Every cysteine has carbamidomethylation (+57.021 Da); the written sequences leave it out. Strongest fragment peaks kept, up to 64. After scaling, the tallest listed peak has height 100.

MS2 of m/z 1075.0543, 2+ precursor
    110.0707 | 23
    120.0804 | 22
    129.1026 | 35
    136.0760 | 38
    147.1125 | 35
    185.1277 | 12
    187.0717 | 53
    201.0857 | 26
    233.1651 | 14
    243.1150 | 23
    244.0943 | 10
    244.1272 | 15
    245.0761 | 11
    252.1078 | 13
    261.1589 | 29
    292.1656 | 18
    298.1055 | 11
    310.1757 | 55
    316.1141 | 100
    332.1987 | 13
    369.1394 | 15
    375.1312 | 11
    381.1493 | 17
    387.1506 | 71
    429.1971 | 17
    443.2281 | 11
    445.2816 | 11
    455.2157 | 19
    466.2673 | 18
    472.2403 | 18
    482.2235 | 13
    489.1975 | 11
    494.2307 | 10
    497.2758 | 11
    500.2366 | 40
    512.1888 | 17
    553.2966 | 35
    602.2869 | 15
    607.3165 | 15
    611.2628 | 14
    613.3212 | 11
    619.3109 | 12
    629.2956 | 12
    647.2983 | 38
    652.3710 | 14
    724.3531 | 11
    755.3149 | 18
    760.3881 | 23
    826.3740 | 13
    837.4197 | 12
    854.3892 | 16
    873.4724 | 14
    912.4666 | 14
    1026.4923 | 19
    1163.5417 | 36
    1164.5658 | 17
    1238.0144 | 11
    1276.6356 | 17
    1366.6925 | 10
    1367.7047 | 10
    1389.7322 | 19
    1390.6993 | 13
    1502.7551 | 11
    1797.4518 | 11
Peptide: ADEALFLLLHNEMVSGVYK
Match confidence: 99%
Competing matches: -
Modifications: none
Matched intensity: 78%
Bonds covered: 15 of 18
Labelled peaks:
110.07 H immonium
120.08 F immonium
129.10 y1-H2O
136.08 Y immonium
147.11 y1
185.13 int. AL
187.07 b2
201.09 int. EA
233.17 int. LF-CO
244.09 int. NE
244.13 int. VSG
245.08 int. DE
252.11 int. HN
261.16 int. LF
292.17 y2-H2O
298.11 b3-H2O
310.18 y2
316.11 b3
332.20 int. ALF
369.14 b4-H2O
375.13 int. NEM
381.15 int. HNE
387.15 b4
429.20 int. DEAL
445.28 int. ALFL
466.27 y4
472.24 a5
482.22 b5-H2O
500.24 b5
512.19 int. HNEM
553.30 y5
619.31 a6
629.30 b6-H2O
647.30 b6
652.37 y6
760.39 b7
873.47 b8
1026.49 y9
1163.54 y10
1276.64 y11
1366.69 b12
1367.70 b12 M+1
1389.73 y12

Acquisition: Fragmented by HCD. Source: synthetic peptides.